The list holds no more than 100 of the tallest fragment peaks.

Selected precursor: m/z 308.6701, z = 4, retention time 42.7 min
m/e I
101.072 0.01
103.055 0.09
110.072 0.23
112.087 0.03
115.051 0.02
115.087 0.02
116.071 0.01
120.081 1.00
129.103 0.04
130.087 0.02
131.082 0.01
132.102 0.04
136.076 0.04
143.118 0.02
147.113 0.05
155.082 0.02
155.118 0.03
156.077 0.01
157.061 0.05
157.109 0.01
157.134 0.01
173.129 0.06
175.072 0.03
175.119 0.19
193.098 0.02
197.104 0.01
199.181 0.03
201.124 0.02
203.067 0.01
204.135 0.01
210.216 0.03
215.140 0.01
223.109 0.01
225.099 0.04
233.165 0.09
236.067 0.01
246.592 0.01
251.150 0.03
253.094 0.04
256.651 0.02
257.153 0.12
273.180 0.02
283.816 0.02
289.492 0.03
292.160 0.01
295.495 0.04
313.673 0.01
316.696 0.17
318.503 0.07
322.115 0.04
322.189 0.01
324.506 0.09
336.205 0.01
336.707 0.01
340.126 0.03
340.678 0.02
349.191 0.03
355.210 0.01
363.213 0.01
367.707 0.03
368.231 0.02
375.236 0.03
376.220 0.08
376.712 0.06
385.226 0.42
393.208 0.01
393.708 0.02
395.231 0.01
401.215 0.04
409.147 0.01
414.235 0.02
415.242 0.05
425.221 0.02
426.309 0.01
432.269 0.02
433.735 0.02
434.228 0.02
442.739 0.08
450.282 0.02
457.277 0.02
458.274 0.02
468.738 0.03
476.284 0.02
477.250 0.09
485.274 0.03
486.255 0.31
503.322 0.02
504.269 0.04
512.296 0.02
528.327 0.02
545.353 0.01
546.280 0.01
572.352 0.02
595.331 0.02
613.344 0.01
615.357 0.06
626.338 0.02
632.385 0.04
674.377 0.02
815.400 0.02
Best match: FISDHSITRR
Est. probability: 99%
Modifications: none
Chemical formula: C53H86N18O16
Precursor mass error: +3.5 ppm
Protein match: Scavenger receptor cysteine-rich domain-containing protein DMBT1 (DMBT1, Q9UGM3)
Taxon: Homo sapiens
Peak assignments: immonium H (110.07), immonium R-NH3 (112.09), immonium F (120.08), y1-H2O+ (157.11), int IS-CO (173.13), int SD-CO (175.07), y1+ (175.12), int HS-CO (197.10), int IS (201.12), int SD (203.07), int IT (215.14), int HS (225.10), a2+ (233.17), int DH (253.09), y6+++ (257.15), y4++ (273.18), y7+++ (295.50), y5++ (316.70), int SDH-H2O (322.12), y8+++ (324.51), int SDH (340.13), y6-H2O++ (376.22), y6-NH3++ (376.71), y6++ (385.23), y3-NH3+ (415.24), y3+ (432.27), y7-H2O++ (433.74), y7-NH3++ (434.23), y7++ (442.74), int SITR (458.27), y8-H2O++ (477.25), y8++ (486.26), y4-NH3+ (528.33), y4+ (545.35), y5-NH3+ (615.36), y5+ (632.39)

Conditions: Organism of origin: Homo sapiens. Sample conditions: material: stimulated saliva; extract: LysC and trypsin digest; method: nano-LC C18 reversed phase, Q Exactive HF, top12 DDA HCD. Cleavage enzyme: trypsin. Method used for fragmentation: HCD.